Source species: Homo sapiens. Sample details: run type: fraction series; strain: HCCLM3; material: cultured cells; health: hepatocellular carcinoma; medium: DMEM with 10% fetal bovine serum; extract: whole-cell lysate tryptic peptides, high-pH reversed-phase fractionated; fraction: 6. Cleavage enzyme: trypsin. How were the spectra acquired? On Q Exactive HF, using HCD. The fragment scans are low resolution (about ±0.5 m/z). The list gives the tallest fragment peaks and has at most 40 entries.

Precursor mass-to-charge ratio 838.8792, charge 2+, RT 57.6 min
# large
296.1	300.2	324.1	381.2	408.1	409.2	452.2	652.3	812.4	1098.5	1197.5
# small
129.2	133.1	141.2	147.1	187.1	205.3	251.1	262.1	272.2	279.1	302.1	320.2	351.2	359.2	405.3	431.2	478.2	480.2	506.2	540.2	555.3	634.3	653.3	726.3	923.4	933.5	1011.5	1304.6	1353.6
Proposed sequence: C(cam)YGVVSAQC(cam)PFGGFK
Assignment confidence: high
Molecular formula: C75H109N19O21S2
Precursor mass error: -2.9 ppm
Intensity explained: 69%
Cleavages seen: 11 of 14
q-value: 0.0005
Precursor neutral mass: 1675.744 Da
Residues whose order the peaks leave open: C1-Y2, A7-Q8, G13-F14
Fragment ions:
129.2  y1-H2O
133.1  a1
147.1  y1
296.1  a2
324.1  b2
351.2  y3
381.2  b3
408.1  y4
452.2  a4
480.2  b4
506.2  y9²⁺
555.3  y5
634.3  y6-H2O
652.3  y6
653.3  y6 M+1
812.4  y7
923.4  y8-NH3
1011.5  y9
1098.5  y10
1197.5  y11
1353.6  y13